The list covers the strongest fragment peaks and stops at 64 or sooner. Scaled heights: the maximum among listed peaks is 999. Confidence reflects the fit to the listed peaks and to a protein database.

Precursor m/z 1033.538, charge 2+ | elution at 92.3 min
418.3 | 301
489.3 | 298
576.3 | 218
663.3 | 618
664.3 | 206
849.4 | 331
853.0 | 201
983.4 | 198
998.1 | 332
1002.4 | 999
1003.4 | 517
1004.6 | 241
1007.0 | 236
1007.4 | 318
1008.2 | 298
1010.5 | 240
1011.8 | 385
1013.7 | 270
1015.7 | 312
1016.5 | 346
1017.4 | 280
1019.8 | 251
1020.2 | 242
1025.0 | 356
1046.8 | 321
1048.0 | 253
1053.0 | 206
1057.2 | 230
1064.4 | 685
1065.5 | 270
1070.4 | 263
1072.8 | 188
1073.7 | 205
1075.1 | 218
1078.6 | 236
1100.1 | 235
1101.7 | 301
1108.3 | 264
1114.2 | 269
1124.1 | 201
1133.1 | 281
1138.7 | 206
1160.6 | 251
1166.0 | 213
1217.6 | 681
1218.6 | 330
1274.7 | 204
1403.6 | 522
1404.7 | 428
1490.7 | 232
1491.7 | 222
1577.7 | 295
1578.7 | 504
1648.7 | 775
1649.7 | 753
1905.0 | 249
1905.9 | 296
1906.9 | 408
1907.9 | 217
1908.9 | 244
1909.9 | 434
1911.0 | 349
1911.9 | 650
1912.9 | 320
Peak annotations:
y9 1002.4
y11 1160.6
y12 1217.6
y13 1403.6
y14 1490.7
y15 1577.7
y16 1648.7
b1 418.3
b2 489.3
b3 576.3
b5 849.4
b8 1064.4
b10 1274.7
b4 or y6 663.3
y9 13C 1003.4
b8 13C 1065.5
y12 13C 1218.6
y13 13C 1404.7
y14 13C 1491.7
y16 13C 1649.7
Likeliest peptide: (+304.21)-IASSWGGTPIEAWSSGR, 0.99
Mods: a TMTpro tag on the N-terminus | Chemical formula: C86[13C]7H141N23[15N]2O28 | Bond coverage: 8 of 16 | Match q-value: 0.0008 | Cleavage: one end was not made by the enzyme | Order not shown by the fragments: G7-T8, P9-I10, E11-R17

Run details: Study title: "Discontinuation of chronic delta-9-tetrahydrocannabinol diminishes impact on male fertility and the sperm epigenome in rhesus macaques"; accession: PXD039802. Species: Macaca mulatta. The sample: run type: fraction series; material: seminal fluid; mixed conditions: pre-THC, moderate THC, heavy THC and post-discontinuation samples plus pooled reference. The peptides come from proteins digested with trypsin. Data acquired on Orbitrap Fusion. Fragment tolerance: 0.5 m/z.